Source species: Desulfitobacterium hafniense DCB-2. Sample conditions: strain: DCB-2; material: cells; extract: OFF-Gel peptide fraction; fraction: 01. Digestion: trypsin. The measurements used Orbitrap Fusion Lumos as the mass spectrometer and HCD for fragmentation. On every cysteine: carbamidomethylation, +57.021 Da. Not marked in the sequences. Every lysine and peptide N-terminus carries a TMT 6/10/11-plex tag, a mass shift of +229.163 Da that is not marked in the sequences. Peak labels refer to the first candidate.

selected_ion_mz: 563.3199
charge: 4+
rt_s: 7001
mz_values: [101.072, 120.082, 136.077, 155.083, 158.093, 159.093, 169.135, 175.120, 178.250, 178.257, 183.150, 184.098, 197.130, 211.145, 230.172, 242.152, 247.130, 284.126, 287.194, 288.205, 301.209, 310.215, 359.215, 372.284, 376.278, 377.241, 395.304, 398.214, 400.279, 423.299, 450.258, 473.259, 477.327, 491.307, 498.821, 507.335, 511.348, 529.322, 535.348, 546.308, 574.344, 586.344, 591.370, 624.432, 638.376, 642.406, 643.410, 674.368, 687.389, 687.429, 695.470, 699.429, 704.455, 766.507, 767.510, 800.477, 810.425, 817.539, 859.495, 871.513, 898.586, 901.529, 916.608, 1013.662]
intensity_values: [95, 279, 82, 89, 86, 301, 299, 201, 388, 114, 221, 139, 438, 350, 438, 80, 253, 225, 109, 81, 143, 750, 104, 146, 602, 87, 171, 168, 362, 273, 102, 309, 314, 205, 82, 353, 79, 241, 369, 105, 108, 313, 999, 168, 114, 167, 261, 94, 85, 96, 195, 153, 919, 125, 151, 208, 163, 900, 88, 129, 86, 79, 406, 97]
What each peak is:
* 376.278 = y1
* 230.172 = tag ion
* 586.344 = b3
* 473.259 = b2
* 120.082 = immonium F
* 800.477 = b5
* 491.307 = y2
* 810.425 = y5
* 699.429 = b4
* 871.513 = b6
* 638.376 = y3
* 101.072 = immonium Q
Putative IDs:
- NELLTALQTQVGDFDK | almost certain, 99%
Calculated monoisotopic mass: 2249.2309 Da
Share of listed intensity explained: 20%
Bonds covered: 9 of 15
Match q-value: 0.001
Organism: Desulfitobacterium hafniense
Precursor neutral mass: 2249.250 Da